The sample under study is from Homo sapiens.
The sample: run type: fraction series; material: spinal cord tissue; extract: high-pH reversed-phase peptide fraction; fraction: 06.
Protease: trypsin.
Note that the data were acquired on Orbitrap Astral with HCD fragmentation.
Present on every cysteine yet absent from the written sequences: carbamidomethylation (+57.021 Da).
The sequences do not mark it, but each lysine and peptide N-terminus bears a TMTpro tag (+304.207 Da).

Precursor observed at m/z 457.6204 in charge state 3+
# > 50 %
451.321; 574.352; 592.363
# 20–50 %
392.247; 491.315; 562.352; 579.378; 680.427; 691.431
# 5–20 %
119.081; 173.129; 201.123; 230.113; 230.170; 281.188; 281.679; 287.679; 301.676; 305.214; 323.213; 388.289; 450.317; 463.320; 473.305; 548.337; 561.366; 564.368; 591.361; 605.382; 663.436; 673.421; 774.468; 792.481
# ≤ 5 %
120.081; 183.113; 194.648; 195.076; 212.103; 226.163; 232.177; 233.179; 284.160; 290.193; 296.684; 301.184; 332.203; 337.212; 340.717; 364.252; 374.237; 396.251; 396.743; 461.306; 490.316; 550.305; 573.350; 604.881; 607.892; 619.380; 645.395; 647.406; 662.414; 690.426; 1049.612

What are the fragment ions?
451.321 -> y_1 +K, 226.163 -> y_1^2+, 579.378 -> y_2 +Q, 290.193 -> y_2^2+, 680.427 -> y_3 +T, 340.717 -> y_3^2+, 392.247 -> b_1 +S, 491.315 -> b_2 +V, 592.363 -> b_3 +T, 691.431 -> b_4 +V, 792.481 -> b_5 +T, 561.366 -> y_2-H2O, 562.352 -> y_2-NH3, 281.679 -> y_2-NH3^2+, 662.414 -> y_3-H2O, 332.203 -> y_3-NH3^2+, 473.305 -> b_2-H2O, 574.352 -> b_3-H2O, 673.421 -> b_4-H2O, 774.468 -> b_5-H2O, 364.252 -> a_1, 463.320 -> a_2, 564.368 -> a_3, 663.436 -> a_4, 173.129 -> int(VT-CO), 183.113 -> int(VT-H2O), 201.123 -> int(VT), 212.103 -> int(TQ-H2O), 230.113 -> int(TQ), 305.214 -> tag ion

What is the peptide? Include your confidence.
SVTVTQK [confident]

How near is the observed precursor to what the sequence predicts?
The calculated m/z comes out at 457.6215, for an error of -2.4 ppm.